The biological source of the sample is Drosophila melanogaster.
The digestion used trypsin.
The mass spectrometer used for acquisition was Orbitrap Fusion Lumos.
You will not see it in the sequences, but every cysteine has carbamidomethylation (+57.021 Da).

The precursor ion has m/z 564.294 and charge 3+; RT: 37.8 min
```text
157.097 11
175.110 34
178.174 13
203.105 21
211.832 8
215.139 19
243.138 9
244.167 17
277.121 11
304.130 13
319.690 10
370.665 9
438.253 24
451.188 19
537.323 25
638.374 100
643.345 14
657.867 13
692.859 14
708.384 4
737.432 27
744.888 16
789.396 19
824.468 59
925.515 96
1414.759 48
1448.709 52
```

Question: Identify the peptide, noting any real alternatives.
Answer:
* TTSSFEITSVTVGHPK: 0.99

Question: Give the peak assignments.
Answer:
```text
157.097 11 [int VG]
175.110 34 [a2]
178.174 13 [?]
203.105 21 [b2]
211.832 8 [?]
215.139 19 [int IT]
243.138 9 [int EI]
244.167 17 [y2]
277.121 11 [int FE]
304.130 13 [?]
319.690 10 [y6^2]
370.665 9 [?]
438.253 24 [y4]
451.188 19 [int SSFE]
537.323 25 [y5]
638.374 100 [y6]
643.345 14 [?]
657.867 13 [y12^2]
692.859 14 [y13-NH3^2]
708.384 4 [?]
737.432 27 [y7]
744.888 16 [y14^2]
789.396 19 [?]
824.468 59 [y8]
925.515 96 [y9]
1414.759 48 [?]
1448.709 52 [?]
```

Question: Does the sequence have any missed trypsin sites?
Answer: No missed sites.